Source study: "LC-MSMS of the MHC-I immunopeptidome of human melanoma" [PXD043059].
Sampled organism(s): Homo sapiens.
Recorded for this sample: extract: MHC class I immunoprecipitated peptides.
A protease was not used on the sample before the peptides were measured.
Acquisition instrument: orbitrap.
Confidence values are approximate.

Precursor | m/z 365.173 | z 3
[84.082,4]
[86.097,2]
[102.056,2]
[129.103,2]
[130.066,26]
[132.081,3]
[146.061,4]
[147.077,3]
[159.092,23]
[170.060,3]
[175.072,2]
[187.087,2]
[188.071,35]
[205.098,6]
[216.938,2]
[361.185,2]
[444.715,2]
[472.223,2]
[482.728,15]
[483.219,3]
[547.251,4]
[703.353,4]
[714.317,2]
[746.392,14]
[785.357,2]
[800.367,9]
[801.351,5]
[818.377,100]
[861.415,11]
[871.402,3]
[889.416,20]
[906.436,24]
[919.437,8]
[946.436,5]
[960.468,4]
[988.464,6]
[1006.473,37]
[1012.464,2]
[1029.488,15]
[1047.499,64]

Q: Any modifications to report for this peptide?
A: None.

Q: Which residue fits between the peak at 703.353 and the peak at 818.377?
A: They sit 115.024 apart, and that matches aspartate (D) (residue mass 115.027).

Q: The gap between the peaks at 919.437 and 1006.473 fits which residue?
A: A difference of 87.036 is observed; it matches serine (S), residue mass 87.032.

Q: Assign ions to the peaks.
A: y1 +W 205.098; y7 919.437; y8 +S 1006.473; b2 +SS 175.072; b5 +RTD 547.251; b6 +R 703.353; b7 +D 818.377; b8 +A 889.416; y1-H2O 187.087; y8-H2O 988.464; b7-H2O 800.367; b7-NH3 801.351; b8-H2O 871.402; a2 147.077; a8 861.415; Imm-W 159.092

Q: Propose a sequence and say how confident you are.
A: SSRTDRDAW (confidence 99%)

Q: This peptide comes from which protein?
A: Microtubule-actin cross-linking factor 1, isoforms 1/2/3/4/5 (MACF1, Q9UPN3), residues 1076 to 1084.